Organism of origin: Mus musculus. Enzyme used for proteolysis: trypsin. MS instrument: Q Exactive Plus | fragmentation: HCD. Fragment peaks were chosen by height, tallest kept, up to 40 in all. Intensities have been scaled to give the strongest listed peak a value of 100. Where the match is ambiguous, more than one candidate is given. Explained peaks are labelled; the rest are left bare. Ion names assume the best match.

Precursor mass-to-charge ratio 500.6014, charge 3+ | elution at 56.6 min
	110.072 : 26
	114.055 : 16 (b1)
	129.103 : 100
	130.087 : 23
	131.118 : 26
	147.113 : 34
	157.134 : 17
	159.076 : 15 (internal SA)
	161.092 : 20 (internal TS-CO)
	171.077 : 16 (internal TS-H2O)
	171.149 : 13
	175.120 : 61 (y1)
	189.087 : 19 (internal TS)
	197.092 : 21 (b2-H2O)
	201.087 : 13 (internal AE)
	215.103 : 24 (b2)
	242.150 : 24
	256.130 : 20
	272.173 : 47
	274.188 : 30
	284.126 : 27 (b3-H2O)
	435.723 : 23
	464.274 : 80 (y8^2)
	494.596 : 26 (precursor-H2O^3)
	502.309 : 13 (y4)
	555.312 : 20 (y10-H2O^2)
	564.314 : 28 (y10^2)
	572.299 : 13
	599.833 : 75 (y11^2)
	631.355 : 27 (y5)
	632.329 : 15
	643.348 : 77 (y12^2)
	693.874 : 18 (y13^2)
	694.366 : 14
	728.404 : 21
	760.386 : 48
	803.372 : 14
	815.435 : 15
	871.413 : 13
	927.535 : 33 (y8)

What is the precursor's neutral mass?
1498.782 Da, where the mass equals 3 times (m/z − 1.00728).

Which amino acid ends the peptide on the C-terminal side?
Residue: arginine (R).

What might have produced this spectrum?
(+42.01)-ATSAEAPAKEAQKR [near certain]